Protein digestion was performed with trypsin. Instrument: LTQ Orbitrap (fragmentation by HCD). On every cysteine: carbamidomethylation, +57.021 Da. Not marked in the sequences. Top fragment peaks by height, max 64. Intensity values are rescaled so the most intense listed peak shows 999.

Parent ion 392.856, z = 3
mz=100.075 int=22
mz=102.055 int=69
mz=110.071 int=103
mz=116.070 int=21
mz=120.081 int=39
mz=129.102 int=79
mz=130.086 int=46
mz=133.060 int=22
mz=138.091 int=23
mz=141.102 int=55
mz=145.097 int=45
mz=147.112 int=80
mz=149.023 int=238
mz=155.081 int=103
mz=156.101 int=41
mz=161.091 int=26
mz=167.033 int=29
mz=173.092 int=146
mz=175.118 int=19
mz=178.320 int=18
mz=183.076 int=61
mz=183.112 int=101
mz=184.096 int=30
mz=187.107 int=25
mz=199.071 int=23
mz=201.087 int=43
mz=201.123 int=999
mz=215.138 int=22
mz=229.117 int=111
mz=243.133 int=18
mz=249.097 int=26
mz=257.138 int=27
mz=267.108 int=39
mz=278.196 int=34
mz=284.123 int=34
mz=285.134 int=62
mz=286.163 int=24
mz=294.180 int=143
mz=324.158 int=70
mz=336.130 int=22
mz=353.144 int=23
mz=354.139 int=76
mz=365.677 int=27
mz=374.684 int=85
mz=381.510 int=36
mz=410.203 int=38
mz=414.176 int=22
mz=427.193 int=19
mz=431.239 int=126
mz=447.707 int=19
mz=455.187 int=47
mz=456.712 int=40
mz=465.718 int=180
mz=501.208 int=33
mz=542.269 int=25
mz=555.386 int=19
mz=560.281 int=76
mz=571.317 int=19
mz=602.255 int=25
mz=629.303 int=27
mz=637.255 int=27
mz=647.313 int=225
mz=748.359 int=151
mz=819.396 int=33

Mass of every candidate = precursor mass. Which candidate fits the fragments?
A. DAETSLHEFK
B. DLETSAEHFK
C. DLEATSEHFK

The answer is C.

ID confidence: secure, 99%
Fragment annotation:
102.055 → Imm-E
110.071 → Imm-H
120.081 → Imm-F
129.102 → y(1)-H2O
130.086 → y(1)-NH3
145.097 → internal AT-CO
147.112 → y(1)
155.081 → internal AT-H2O
173.092 → internal AT
183.076 → internal EA-H2O
201.087 → internal EA
201.123 → a(2)
215.138 → internal LE-CO
229.117 → b(2)
243.133 → internal LE
249.097 → internal EH-H2O
257.138 → internal HF-CO
267.108 → internal EH
285.134 → internal HF
294.180 → y(2)
324.158 → y(5)^2
336.130 → internal SEH-H2O
354.139 → internal SEH
365.677 → y(6)-H2O^2
374.684 → y(6)^2
410.203 → y(7)^2
414.176 → internal EHF
431.239 → y(3)
455.187 → internal TSEH
465.718 → y(8)-H2O^2
501.208 → internal SEHF
542.269 → y(4)-H2O
560.281 → y(4)
629.303 → y(5)-H2O
647.313 → y(5)
748.359 → y(6)
819.396 → y(7)